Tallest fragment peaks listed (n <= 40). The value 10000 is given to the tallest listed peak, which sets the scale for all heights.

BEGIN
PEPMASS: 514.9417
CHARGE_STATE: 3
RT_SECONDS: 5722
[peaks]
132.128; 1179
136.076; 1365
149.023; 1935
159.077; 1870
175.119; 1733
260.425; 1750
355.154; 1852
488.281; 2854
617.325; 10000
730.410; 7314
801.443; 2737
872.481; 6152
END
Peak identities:
175.119: y1+ +R
488.281: y4+ +EAI
617.325: y5+ +E
730.410: y6+ +I
801.443: y7+ +A
872.481: y8+ +A
159.077: a2+
Best candidate: GEGGSGLLAAIEEAIR
P(correct): 90%
Alternative assignments: -
Modifications: none
Precursor mass error: -1.1 ppm
Intensity explained: 80%
Bond coverage: 6 of 15
Protein: Ryanodine receptor 1 (Ryr1, E9PZQ0)
Position in protein: 2371-2386
Observed mass: 1541.803 Da
Stretches of unproven order: G1-L8, E13-I15

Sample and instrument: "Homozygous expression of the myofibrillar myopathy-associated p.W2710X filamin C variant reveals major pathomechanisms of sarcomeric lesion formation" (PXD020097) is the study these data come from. Source organism: Mus musculus. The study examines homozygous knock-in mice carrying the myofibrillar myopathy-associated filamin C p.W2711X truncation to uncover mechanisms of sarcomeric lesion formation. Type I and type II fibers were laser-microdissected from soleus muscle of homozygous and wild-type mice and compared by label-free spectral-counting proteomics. Recorded for this sample: material: soleus muscle fiber sarcoplasm, laser-microdissected; extract: tryptic digest. Cleavage enzyme: trypsin. The spectra were recorded on Q Exactive.